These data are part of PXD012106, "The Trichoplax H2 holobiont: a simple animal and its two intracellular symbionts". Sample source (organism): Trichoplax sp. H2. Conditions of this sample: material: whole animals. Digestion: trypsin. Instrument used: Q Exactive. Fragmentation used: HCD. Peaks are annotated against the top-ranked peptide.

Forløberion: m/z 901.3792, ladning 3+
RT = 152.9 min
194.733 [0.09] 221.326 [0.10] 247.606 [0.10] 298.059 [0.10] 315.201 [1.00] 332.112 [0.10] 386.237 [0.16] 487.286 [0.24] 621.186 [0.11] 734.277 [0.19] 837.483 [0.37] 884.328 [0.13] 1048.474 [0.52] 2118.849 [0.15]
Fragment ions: 315.201 [y3 +PAK] | 386.237 [y4 +A] | 487.286 [y5 +T] | 1048.474 [y10] | 332.112 [b3 +SDE] | 734.277 [b6 +NKC(cam)]
Peptide: SDENKC(cam)PATC(cam)SFEQGTC(cam)GWTAPAK (prob. 0.90)
Elemental formula: C111H168N32O41S3; Precursor error: -1.8 ppm; Backbone bonds with an ion: 6 of 23; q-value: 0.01; Protein: MAM and LDL-receptor class A domain-containing protein 1 (TRIADDRAFT_59472, B3S5T8); Position in protein: 3274-3297; Observed mass: 2701.116 Da